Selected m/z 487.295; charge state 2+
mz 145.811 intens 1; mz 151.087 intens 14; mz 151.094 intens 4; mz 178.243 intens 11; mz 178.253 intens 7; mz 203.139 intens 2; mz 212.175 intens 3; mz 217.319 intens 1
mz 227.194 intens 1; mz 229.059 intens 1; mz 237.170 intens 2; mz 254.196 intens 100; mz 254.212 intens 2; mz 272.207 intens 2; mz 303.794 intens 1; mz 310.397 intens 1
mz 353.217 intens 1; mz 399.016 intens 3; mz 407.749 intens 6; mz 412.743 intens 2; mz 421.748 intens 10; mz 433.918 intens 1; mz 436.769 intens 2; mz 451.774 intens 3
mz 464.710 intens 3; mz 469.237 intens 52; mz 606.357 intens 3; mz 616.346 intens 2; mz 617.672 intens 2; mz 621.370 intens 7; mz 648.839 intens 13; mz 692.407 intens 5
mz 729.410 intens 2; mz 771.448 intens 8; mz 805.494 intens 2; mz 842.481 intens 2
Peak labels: 621.370 y5, 692.407 y6 +A, 805.494 y7 +L, 451.774 y8 2+ +P, 353.217 b4, 729.410 b7 +GRY, 842.481 b8 +L, 421.748 b8 2+, 151.087 b2-H2O, 412.743 b8-H2O 2+
Sequence: APLAGRYLL
Confidence: 99%
Calculated monoisotopic mass: 972.5757 Da | Intensity explained: 17% | Bond coverage: 6 of 8 | Protein: EMILIN-1 (EMILIN1, Q9Y6C2) | Position in protein: 909-917 | Observed mass: 972.575 Da

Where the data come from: The sample analysed here came from Homo sapiens. Recorded for this sample: material: CD34-enriched hematopoietic progenitor cells from mobilized blood; clinical group: benign (no hematological malignancy); extract: HLA class I peptides (W6/32 immunoaffinity); method: nano-LC-MS/MS, Orbitrap Fusion Lumos, CID, positive. A protease was not used on the sample before the peptides were measured. MS/MS fragmentation: CID.